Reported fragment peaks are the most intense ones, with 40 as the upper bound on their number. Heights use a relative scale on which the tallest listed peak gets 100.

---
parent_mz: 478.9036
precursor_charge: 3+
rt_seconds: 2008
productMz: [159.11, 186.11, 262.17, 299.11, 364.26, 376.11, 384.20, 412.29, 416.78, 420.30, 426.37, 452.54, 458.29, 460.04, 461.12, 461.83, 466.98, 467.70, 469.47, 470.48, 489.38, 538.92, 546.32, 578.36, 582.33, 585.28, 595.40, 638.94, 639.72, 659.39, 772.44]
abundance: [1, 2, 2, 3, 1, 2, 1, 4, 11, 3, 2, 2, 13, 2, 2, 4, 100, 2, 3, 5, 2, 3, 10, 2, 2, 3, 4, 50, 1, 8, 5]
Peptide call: GTSLEDAKELEDK (confidence 0.90)
Modifications: none
Elemental formula: C59H99N15O26
Mass error: +0.3 ppm
Share of listed intensity explained: 30%
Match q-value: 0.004
Protein match: Phosphoglucomutase (SAMN02745229_04039, A0A1M6G7G0)
Taxon: Butyrivibrio fibrisolvens
Order not fixed by the main ion series: G1-T2, E5-D6, A7-E11, D12-K13
Fragment matches:
mz,ion
159.11,b2
262.17,y2
416.78,y7(2+)
538.92,y9(2+)
578.36,b11-H2O(2+)
585.28,b6-H2O
595.40,y10(2+)
638.94,y11(2+)

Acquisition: Cell pellets sonicated, proteins separated by SDS-PAGE with in-gel digestion, or S-Trap plus basic pH reversed-phase fractionation for pairwise pellets; supernatants enriched with StrataClean beads then gel. C18 nanoLC, CID data-dependent MS/MS on LTQ Orbitrap, Velos Pro or Elite. Sample details: medium: YCFA medium. Cleaved with trypsin. MS/MS fragmentation: CID. MS2 resolution: low (0.5 m/z tolerance).